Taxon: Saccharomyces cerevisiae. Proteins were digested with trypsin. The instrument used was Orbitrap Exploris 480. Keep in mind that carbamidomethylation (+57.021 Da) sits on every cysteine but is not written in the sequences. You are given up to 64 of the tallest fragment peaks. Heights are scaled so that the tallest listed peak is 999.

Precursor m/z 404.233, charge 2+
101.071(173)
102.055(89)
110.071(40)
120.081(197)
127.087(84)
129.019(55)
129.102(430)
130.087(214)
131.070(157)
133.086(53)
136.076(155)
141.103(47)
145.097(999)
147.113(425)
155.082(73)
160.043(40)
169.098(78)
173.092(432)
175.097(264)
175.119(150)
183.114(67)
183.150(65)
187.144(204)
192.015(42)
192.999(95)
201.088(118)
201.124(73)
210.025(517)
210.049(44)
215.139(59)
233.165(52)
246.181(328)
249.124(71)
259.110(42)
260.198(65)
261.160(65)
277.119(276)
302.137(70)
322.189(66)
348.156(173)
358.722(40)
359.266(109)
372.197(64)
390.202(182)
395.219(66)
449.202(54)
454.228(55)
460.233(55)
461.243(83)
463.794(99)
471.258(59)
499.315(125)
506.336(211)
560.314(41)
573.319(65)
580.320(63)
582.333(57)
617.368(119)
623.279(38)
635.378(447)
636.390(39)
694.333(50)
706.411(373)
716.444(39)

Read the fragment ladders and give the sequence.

The precursor has m/z 404.233 and charge 2+, which gives a neutral mass of 806.451 Da.

For the y series, read from the C-terminus and start from water plus a proton (19.018):
y1 147.113: +128.095 = K
y2 246.181: +99.068 = V
y3 359.266: +113.085 = L/I
y4 506.336: +147.070 = F
y5 635.378: +129.042 = E
y6 706.411: +71.033 = A
Taking the last y ion from MH+ leaves 101.05 = T

b series, reading in from the N-terminus, initial value a proton (1.007):
b2 173.092: +172.085 = possibly A + T
b3 302.137: +129.045 = E
b4 449.202: +147.065 = F
Spacing between the final b ion and MH+ minus water: 340.25 = a stretch of undetermined residues

For the matched peptide, TAEFIVK, the calculated mass is 806.454 Da. Caveat: nothing in these steps tells L from I.

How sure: 0.99
Fragment ions: 102.06 is E immonium, 120.08 is F immonium, 129.10 is y1-H2O, 130.09 is y1-NH3, 145.10 is a2, 147.11 is y1, 155.08 is b2-H2O, 173.09 is b2, 201.09 is int(AE), 233.17 is int(FI-CO), 246.18 is y2, 249.12 is int(EF-CO), 259.11 is int(EF-H2O), 261.16 is int(FI), 277.12 is int(EF), 302.14 is b3, 348.16 is int(AEF), 359.27 is y3, 390.20 is int(EFI), 449.20 is b4, 461.24 is int(AEFI), 506.34 is y4, 617.37 is y5-H2O, 635.38 is y5, 706.41 is y6